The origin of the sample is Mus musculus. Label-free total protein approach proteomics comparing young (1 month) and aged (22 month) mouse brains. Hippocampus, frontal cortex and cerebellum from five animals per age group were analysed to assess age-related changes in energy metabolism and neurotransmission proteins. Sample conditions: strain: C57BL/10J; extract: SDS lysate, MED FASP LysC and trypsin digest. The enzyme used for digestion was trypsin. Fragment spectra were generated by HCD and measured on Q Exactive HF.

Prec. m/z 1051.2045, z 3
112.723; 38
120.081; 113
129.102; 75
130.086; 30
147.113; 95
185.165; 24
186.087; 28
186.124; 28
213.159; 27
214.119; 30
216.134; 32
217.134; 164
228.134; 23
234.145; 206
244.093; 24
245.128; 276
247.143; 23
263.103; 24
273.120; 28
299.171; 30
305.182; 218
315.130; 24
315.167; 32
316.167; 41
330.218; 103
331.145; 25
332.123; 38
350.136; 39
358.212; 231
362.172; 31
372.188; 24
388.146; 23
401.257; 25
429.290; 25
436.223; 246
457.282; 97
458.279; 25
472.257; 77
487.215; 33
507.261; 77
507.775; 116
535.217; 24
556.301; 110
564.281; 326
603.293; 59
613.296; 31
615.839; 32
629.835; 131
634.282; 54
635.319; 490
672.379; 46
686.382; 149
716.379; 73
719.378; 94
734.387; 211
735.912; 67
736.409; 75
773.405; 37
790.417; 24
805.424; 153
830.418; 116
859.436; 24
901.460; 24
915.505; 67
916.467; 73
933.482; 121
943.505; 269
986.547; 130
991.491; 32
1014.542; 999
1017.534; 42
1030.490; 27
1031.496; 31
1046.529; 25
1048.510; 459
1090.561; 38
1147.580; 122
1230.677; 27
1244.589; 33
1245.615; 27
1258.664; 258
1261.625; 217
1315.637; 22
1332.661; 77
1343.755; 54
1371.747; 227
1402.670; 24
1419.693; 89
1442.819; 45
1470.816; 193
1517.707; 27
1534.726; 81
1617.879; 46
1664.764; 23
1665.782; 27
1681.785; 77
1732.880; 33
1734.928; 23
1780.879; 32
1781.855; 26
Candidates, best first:
* RVSMELGGLAPFIVFDSANVDQAVAGAMASK, probability 99%
Modified residues: none
Formula: C138H223N37O43S2
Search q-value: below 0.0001
Protein match: Succinate-semialdehyde dehydrogenase, mitochondrial (Aldh5a1, Q8BWF0)
Position in protein: 290-320
Precursor neutral mass: 3150.592 Da
Order not fixed by the main ion series: R1-E5
Explained peaks: 120.081 is b(2)-17(2+), 129.102 is y(1)-18, 130.086 is y(1)-17, 147.113 is y(1), 185.165 is IV-28 internal, 186.087 is AN internal, 186.124 is NV-28 internal, 213.159 is IV internal, 214.119 is NV internal, 216.134 is y(2)-18, 228.134 is LGG internal, 234.145 is y(2), 244.093 is DQ internal, 245.128 is y(5)-18(2+), 247.143 is VF internal, 263.103 is FD internal, 273.120 is SAN internal, 299.171 is QAV internal, 305.182 is y(3), 315.130 is DQA internal, 316.167 is APF internal, 331.145 is AGAM internal, 332.123 is FDS-18 internal, 350.136 is FDS internal, 358.212 is PFI internal, 362.172 is VFD internal, 372.188 is SANV internal, 388.146 is DSAN internal, 436.223 is y(4), 457.282 is PFIV internal, 472.257 is b(9)(2+), 507.261 is y(5), 507.775 is b(10)(2+), 556.301 is b(11)(2+), 564.281 is y(6), 603.293 is b(5), 629.835 is b(12)(2+), 635.319 is y(7), 686.382 is b(13)(2+), 716.379 is b(6), 719.378 is PFIVFD internal, 734.387 is y(8), 735.912 is b(14)(2+), 736.409 is b(14)(2+) isotope, 773.405 is b(7), 805.424 is y(9), 830.418 is b(8), 915.505 is a(9), 933.482 is y(10), 943.505 is b(9), 986.547 is a(10), 1014.542 is b(10), 1048.510 is y(11), 1147.580 is y(12), 1230.677 is a(12), 1244.589 is y(13)-17, 1258.664 is b(12), 1261.625 is y(13), 1315.637 is y(14)-17, 1332.661 is y(14), 1343.755 is a(13), 1371.747 is b(13), 1402.670 is y(15)-17, 1419.693 is y(15), 1442.819 is a(14), 1470.816 is b(14), 1534.726 is y(16), 1617.879 is b(15), 1664.764 is y(17)-17, 1681.785 is y(17)